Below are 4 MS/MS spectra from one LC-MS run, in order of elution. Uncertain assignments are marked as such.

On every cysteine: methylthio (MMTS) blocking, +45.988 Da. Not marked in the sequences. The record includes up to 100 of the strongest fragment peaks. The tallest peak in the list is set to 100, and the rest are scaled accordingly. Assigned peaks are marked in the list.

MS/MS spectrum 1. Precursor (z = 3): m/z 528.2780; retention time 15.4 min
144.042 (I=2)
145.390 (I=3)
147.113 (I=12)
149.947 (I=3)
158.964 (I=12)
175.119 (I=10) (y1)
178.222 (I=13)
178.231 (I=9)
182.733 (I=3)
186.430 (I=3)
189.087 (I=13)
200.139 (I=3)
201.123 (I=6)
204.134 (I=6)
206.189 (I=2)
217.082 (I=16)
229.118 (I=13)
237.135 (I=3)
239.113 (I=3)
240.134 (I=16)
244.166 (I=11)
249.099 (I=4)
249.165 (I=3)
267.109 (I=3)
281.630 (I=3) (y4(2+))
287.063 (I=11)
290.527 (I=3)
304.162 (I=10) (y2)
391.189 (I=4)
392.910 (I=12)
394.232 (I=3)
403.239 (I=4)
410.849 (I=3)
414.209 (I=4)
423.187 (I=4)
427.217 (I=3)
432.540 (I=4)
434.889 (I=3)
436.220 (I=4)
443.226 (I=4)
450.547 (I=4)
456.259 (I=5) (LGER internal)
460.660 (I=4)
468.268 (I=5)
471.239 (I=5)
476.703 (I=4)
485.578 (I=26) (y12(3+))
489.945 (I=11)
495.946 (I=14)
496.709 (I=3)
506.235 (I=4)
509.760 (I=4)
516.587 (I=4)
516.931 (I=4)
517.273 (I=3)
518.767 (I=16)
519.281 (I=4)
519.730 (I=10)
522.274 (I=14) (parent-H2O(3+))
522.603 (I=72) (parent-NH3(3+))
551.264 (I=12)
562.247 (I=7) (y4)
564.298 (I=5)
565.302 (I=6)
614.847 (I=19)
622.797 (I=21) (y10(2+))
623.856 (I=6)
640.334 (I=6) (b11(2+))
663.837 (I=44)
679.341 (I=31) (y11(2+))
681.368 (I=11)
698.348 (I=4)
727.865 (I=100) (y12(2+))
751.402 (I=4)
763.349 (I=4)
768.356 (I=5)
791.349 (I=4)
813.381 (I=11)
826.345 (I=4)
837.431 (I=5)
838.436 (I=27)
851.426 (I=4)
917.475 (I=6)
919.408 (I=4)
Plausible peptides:
* KPLGERPKDEEER [65%]
* another sequence or form [35%]
Observed mass: 1581.812 Da

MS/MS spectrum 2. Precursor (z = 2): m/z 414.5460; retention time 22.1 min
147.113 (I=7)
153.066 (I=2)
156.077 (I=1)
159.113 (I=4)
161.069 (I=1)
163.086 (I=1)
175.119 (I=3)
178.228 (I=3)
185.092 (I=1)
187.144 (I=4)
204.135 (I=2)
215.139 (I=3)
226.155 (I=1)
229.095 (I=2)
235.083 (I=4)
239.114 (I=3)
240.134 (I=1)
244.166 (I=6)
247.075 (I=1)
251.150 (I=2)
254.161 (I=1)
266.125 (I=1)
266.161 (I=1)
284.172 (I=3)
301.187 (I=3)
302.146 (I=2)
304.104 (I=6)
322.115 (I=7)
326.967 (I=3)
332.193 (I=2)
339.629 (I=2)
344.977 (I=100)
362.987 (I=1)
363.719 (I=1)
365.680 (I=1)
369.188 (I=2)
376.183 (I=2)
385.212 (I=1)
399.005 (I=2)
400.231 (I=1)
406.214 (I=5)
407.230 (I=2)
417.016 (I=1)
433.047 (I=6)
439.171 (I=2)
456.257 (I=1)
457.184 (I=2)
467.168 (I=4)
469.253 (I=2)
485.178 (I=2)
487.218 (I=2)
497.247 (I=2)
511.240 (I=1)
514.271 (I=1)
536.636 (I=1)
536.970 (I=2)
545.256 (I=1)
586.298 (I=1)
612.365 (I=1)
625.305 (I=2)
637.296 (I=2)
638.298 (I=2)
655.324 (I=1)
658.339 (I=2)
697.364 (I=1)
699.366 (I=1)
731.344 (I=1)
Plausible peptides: unidentified
Observed mass: 827.077 Da

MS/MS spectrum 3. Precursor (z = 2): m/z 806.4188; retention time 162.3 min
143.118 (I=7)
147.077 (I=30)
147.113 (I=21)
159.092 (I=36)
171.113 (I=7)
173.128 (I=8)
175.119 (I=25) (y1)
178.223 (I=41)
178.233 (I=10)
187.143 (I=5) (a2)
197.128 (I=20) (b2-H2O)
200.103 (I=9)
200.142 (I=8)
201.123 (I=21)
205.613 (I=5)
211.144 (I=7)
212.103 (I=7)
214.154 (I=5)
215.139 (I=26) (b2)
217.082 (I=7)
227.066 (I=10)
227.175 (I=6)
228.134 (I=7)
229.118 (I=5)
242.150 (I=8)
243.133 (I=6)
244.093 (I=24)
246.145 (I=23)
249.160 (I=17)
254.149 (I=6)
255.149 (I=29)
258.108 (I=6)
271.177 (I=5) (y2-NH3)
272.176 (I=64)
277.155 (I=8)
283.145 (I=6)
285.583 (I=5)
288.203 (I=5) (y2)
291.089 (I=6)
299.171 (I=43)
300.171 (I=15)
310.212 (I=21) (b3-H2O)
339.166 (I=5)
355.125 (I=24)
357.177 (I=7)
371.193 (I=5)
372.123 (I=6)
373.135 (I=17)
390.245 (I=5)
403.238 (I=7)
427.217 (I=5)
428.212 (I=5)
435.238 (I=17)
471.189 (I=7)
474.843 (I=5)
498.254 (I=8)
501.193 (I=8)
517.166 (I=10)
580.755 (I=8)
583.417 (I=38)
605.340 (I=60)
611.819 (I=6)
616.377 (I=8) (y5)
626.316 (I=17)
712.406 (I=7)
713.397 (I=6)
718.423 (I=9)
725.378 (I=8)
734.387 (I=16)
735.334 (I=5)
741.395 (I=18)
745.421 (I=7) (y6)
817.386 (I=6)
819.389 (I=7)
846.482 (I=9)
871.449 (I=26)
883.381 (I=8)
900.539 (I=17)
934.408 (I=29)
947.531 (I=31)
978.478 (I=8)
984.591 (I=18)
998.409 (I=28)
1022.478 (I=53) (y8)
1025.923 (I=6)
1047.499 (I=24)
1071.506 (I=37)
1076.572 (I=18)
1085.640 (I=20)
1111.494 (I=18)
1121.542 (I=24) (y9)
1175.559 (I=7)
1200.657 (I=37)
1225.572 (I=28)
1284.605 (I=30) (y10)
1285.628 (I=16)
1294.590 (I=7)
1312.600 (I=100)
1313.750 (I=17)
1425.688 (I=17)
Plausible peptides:
* LTIYVCQESLQLR [90%]
Precursor error: +4.3 ppm
Explained intensity: 14%
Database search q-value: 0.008
Species: Mus musculus
Observed mass: 1610.823 Da
Likely co-fragmented peptide: WLSCETQLPVSFR/2 at m/z 806.39, with b2 = 300.171, y5 = 605.340, y6 = 718.423, y7 = 846.482, y8 = 947.531, y9 = 1076.572, y10 = 1225.572, y11 = 1312.600, y12 = 1425.688

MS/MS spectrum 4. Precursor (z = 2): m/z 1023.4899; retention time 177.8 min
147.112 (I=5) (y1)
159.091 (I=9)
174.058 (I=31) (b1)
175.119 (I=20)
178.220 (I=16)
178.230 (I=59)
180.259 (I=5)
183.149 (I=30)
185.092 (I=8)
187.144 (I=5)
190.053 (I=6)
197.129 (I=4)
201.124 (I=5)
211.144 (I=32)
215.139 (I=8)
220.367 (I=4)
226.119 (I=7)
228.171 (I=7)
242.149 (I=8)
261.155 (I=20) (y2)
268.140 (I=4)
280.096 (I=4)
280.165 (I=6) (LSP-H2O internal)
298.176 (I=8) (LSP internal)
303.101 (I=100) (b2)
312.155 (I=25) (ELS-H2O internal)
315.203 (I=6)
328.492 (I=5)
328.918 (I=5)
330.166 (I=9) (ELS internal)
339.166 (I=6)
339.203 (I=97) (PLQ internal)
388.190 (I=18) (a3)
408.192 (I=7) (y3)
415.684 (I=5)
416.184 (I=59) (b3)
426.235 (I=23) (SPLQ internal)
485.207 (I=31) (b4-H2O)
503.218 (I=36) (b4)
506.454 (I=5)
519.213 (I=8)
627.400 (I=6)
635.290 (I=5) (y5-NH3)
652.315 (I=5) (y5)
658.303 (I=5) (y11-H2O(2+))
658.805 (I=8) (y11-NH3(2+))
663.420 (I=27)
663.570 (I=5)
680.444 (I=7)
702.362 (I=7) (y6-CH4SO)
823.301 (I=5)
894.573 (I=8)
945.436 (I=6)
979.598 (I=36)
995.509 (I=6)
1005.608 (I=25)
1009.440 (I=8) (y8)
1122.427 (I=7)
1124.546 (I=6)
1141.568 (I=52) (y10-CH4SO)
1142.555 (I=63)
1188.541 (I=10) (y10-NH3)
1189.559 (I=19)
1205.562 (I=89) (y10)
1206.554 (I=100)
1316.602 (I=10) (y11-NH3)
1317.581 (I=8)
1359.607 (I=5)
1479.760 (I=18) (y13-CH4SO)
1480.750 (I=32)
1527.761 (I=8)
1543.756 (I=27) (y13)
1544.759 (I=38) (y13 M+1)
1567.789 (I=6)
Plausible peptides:
* (+42.01)-MELSPLQPVNENMLM(+15.99)NK [95%]
Precursor error: +1.0 ppm
Explained intensity: 53%
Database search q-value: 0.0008
Species: Mus musculus
Observed mass: 2044.965 Da

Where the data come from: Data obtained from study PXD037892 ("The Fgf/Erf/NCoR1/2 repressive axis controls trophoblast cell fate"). The sample comes from Mus musculus. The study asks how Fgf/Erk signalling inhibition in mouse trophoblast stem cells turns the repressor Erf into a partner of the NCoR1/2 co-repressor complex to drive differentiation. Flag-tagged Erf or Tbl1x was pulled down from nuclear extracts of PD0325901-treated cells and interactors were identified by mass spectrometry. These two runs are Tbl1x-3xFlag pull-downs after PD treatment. Sample details: strain: TSGFP trophoblast stem cell line; material: trophoblast stem cells; genotype: Tbl1x-3xFlag overexpression; treatment: PD0325901; dose: 3 µM; extract: anti-FLAG co-immunoprecipitation of nuclear extract, on-bead digest; method: Orbitrap Fusion Lumos. Protein digestion was performed with trypsin. Fragmentation = HCD.